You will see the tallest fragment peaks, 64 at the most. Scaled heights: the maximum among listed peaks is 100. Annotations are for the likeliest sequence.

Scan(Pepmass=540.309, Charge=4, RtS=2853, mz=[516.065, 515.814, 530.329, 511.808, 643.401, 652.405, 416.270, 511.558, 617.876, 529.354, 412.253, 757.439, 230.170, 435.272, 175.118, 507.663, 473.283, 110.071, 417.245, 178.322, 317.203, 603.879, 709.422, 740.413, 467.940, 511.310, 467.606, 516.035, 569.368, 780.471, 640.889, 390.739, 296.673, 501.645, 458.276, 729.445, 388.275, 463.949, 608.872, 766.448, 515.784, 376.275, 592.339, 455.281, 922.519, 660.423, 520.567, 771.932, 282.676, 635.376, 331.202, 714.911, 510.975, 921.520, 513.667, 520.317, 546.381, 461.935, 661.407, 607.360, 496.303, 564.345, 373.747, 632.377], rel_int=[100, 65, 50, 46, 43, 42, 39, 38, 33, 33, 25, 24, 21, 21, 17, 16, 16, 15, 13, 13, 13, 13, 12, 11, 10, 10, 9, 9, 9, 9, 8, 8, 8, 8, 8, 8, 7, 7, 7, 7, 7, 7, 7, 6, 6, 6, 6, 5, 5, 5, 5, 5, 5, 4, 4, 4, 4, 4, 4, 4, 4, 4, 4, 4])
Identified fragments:
mz,ion
110.07,Imm-H
175.12,y1
230.17,cleaved tag
317.20,b1
388.28,a2
390.74,y6^2
416.27,b2
417.25,y3
515.81,prec-H3PO4^4
516.07,prec-H3PO4^4 M+1
529.35,b3
530.33,y4
569.37,y7^2
603.88,y8-H3PO4^2
640.89,b8-H3PO4^2
643.40,b4
652.41,y9-H3PO4^2
709.42,b9-H3PO4^2
729.45,a5
740.41,b5-NH3
757.44,b5
766.45,y11-H3PO4^2
780.47,y6
921.52,y13^2
Rank 1: [+229.1629]-SVLNNPS[+79.9663]K[+229.1629]HIIIER
Probability: 0.99
Organism: Mus musculus

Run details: The origin of the sample is Mus musculus. Conditions of this sample: strain: C57BL/6J; material: quadriceps muscle; extract: TiO2 phosphopeptide enrichment (acetyl-lysine flow-through); sex: female; mixed groups: young, aged, aged + Corylin, pooled reference. The digest was prepared with trypsin. The data come from Orbitrap Fusion Lumos.